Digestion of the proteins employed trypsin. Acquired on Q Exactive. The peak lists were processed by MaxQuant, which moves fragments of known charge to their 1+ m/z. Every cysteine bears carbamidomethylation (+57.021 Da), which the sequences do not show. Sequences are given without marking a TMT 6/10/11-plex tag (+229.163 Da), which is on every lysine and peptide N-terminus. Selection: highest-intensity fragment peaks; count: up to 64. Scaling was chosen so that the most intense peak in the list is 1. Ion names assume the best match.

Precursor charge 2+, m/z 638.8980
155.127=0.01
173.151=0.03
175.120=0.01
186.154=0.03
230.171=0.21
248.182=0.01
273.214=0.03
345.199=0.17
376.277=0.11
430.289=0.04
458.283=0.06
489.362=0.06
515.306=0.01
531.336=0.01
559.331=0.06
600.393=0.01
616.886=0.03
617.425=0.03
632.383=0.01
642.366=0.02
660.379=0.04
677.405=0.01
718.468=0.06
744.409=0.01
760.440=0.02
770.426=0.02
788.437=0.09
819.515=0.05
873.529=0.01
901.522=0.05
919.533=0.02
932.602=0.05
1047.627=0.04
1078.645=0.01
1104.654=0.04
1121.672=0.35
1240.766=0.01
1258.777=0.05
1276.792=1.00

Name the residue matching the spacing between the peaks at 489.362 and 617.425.
Between the peaks lies a gap of 128.063, matching glutamine (Q), for which the residue mass is 128.059.

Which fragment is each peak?
mz,ion
376.277,y1 +K
489.362,y2 +L
617.425,y3 +Q
718.468,y4 +T
819.515,y5 +T
932.602,y6 +L
345.199,b1 +D
458.283,b2 +L
559.331,b3 +T
660.379,b4 +T
788.437,b5 +Q
901.522,b6 +L
600.393,y3-17
642.366,b4-18
770.426,b5-18
430.289,a2
531.336,a3
632.383,a4
760.440,a5
873.529,a6
1276.792,prec
230.171,whole tag

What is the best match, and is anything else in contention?
DLTTQLK - 0.99

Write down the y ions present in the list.
y1, y2, y3, y4, y5 and y6.